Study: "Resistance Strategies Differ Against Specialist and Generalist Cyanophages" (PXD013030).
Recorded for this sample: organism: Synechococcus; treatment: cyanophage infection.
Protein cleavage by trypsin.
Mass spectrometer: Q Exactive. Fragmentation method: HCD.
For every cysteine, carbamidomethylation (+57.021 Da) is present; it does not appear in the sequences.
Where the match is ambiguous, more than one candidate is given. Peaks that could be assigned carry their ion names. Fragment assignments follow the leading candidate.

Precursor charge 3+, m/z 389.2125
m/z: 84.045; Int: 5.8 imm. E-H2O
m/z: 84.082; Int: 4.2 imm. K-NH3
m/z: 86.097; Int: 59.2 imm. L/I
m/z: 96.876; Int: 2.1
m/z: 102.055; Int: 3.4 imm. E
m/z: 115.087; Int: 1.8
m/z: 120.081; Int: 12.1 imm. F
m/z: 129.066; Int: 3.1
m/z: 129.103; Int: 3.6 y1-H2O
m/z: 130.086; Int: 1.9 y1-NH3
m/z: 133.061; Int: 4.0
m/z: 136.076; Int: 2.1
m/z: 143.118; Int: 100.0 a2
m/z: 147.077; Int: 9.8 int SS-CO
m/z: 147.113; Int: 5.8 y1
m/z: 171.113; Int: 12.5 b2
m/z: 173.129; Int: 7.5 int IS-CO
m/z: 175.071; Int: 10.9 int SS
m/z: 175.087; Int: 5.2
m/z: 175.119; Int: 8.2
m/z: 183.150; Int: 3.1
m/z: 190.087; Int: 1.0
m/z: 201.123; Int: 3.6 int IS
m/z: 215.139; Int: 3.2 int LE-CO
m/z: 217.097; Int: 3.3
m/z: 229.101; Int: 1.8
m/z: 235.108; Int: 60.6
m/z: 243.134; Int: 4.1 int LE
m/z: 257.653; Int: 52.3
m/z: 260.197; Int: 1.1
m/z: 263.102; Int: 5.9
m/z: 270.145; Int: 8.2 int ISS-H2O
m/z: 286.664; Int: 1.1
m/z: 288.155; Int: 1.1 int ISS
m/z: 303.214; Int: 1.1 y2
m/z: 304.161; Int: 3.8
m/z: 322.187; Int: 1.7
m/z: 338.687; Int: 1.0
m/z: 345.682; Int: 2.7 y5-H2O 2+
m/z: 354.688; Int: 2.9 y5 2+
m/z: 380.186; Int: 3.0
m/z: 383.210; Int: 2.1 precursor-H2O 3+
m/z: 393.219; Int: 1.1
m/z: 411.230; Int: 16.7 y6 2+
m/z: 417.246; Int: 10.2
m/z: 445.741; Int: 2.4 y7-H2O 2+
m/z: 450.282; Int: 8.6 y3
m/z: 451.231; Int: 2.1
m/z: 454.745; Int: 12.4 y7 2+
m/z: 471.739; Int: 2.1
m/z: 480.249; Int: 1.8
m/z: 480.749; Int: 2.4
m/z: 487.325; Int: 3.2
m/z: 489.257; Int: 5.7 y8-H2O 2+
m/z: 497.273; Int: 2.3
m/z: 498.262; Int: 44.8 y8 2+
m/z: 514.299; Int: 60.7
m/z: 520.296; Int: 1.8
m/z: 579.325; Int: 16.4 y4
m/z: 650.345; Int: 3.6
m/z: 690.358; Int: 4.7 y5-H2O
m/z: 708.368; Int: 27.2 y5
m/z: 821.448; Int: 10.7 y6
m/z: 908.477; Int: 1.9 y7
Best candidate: GISSLEEFRK
Confidence: confident, 99%
Lower-ranked matches: none in contention
Calculated monoisotopic mass: 1164.6139 Da | Matched intensity: 62% | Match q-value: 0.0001 | Observed mass: 1164.616 Da | Stretches of unproven order: G1-I2